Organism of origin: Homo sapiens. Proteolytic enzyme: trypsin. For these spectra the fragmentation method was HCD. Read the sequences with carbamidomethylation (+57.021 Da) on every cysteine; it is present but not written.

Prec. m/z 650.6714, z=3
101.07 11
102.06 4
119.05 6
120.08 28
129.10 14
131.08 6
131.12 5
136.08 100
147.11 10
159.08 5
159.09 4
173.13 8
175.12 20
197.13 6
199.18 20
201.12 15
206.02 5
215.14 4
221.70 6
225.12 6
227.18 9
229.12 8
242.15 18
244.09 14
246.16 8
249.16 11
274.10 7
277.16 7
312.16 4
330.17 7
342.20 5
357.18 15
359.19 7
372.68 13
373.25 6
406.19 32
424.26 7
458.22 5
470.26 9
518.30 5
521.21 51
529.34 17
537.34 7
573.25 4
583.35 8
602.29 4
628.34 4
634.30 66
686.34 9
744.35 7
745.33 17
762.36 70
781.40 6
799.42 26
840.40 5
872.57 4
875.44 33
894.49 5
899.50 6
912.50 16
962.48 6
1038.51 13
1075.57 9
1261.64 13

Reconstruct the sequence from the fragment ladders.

Precursor record: m/z 650.6714 | charge 3+ | neutral mass 1948.992 Da.

y series, read from the C-terminus, beginning at water plus a proton (19.018):
y1 175.12: +156.10 = R
y2 246.16: +71.04 = A
y3 406.19: +160.03 = C(+57.02)
y4 521.21: +115.02 = D
y5 634.30: +113.09 = L/I
y6 762.36: +128.06 = Q
y7 875.44: +113.08 = L/I
y8 1038.51: +163.07 = Y
From the last y ion to the intact peptide (MH+): 911.49 = an unresolved gap

b series, read from the N-terminus, beginning at a proton (1.007):
b2 227.18: +226.17 = tentatively L/I + L/I
b3 342.20: +115.02 = D
b4 470.26: +128.06 = Q
b5 583.35: +113.09 = L/I
b7 799.42: +216.07 = a gap (could be D + T, or E + S, in either order)
b8 912.50: +113.08 = L/I
b9 1075.57: +163.07 = Y

What the steps support is <226.17>DQL<216.07>LYLQLDCAR; they leave the rest open. I and L are not distinguished.

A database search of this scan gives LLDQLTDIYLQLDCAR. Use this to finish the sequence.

- LL: calculated 226.168, observed 226.17
- TD: calculated 216.075, observed 216.07
Its calculated mass is 1948.993 Da, and the precursor gives 1948.992.

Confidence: confident
Fragment annotation: 101.07 Imm-Q; 136.08 Imm-Y; 175.12 y_1; 197.13 internal LT-H2O; 199.18 a_2; 201.12 internal LD-CO; 215.14 internal LT; 227.18 b_2; 229.12 internal LD; 242.15 internal QL; 244.09 internal DQ; 246.16 y_2; 249.16 internal IY-CO; 277.16 internal IY; 312.16 internal LTD-H2O; 330.17 internal LTD; 342.20 b_3; 357.18 internal LDQ; 372.68 y_6-H2O(2+); 406.19 y_3; 458.22 internal DQLT; 470.26 b_4; 518.30 internal IYLQ; 521.21 y_4; 583.35 b_5; 634.30 y_5; 744.35 y_6-H2O; 745.33 y_6-NH3; 762.36 y_6; 781.40 b_7-H2O; 799.42 b_7; 875.44 y_7; 894.49 b_8-H2O; 912.50 b_8; 1038.51 y_8; 1075.57 b_9